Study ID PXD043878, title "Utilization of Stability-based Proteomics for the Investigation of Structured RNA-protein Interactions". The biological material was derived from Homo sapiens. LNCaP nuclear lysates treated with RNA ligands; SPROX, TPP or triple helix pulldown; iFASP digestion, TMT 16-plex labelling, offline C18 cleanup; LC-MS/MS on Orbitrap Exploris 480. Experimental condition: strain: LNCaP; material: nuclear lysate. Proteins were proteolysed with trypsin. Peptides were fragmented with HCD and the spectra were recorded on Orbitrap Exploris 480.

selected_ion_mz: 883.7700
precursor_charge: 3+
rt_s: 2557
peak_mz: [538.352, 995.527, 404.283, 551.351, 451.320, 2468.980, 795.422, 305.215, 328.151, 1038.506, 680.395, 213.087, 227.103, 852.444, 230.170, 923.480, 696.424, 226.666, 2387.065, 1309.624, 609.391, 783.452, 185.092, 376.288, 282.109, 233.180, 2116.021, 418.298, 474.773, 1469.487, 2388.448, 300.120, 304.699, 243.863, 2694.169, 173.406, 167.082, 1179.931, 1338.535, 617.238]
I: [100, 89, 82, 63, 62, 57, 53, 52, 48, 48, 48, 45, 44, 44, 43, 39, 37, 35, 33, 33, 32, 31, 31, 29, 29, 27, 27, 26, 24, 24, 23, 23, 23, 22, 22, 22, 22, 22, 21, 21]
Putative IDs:
  [TMTpro]-VFEDGADTTSPETPDSSASK[TMTpro] - 0.99
Mods: a TMTpro tag on the N-terminus and a TMTpro tag on K20
Calculated mass: 2648.2950 Da
Precursor error: -2.6 ppm
Share of listed intensity explained: 70%
Observed mass: 2648.288 Da
Interpreted peaks:
- y1 +K[TMTpro], 451.32
- y2 +S, 538.35
- y3 +A, 609.39
- y4 +S, 696.42
- y5 +S, 783.45
- y7 +PD, 995.53
- b1 +[TMTpro]-V, 404.28
- b2 +F, 551.35
- b3 +E, 680.40
- b4 +D, 795.42
- b5 +G, 852.44
- b6 +A, 923.48
- b7 +D, 1038.51
- b10-H2O, 1309.62
- a1, 376.29
- internal SP-H2O, 167.08
- internal SP, 185.09
- internal PD, 213.09
- internal PE, 227.10
- internal PDS-H2O, 282.11
- internal PDS, 300.12
- internal PET, 328.15
- cleaved tag, 305.22